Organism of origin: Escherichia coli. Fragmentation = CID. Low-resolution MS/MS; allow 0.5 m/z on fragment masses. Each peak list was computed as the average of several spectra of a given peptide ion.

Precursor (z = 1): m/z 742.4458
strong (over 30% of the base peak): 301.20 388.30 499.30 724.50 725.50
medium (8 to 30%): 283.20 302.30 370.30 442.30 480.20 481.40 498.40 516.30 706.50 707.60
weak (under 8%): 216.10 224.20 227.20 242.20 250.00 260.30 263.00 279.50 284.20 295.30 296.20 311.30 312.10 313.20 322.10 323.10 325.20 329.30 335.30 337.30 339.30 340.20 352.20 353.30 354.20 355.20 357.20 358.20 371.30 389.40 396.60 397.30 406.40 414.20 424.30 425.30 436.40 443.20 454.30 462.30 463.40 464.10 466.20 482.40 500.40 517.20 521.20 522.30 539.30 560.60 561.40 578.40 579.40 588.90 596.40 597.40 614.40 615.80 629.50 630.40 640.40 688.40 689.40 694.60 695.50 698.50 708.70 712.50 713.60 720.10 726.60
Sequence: IIQSPGK, 99%
Modifications: none
Molecular formula: C33H59N9O10
Share of listed intensity explained: 56%
From protein: Glycerol dehydrogenase (gldA, P0A9S5)
Position in protein: 4-10
Organism: Escherichia coli
Residues the ladder does not order: P5-K7
Assignments:
- 283.20: y3-H2O
- 301.20: y3
- 370.30: y4-H2O
- 371.30: y4-H2O M+1
- 388.30: y4
- 389.40: y4 M+1
- 442.30: b4
- 443.20: b4 M+1
- 499.30: y5-NH3
- 500.40: y5-NH3 M+1
- 516.30: y5
- 517.20: y5 M+1
- 724.50: precursor-H2O